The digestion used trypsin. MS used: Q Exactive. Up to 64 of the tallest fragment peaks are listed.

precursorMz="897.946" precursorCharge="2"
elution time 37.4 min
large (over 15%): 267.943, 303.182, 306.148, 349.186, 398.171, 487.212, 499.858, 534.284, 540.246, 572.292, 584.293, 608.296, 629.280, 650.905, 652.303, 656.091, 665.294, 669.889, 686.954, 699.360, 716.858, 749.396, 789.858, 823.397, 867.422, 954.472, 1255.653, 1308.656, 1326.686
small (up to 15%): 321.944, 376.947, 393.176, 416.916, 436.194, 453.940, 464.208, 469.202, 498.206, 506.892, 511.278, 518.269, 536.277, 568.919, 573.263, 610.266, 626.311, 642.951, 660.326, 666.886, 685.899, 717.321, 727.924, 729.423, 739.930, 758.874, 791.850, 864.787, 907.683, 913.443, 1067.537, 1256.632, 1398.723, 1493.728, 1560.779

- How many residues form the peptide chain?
  Length: 17 residues.

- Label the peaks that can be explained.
  y2	303.182
int(YAA)	306.148
int(YAAS)	393.176
b3	398.171
b4	469.202
y10²⁺	534.284
b5	540.246
y5-H2O	608.296
y5	626.311
y14²⁺	699.360
b8-H2O	823.397
y9	954.472
y12	1255.653
y13-H2O	1308.656
y13	1326.686
y15	1560.779

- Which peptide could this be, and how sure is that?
  AYYAASTLGGLTHADQR - 0.99

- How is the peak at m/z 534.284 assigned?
  m/z 534.284 corresponds to y10²⁺, i.e. the last 10 residues (LGGLTHADQR), charge 2+.

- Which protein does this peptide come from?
  ABC transporter domain-containing protein (CHLRE_15g637761v5, A0A2K3CWL4), residues 186 to 202.

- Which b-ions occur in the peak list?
  b3, b4 and b5.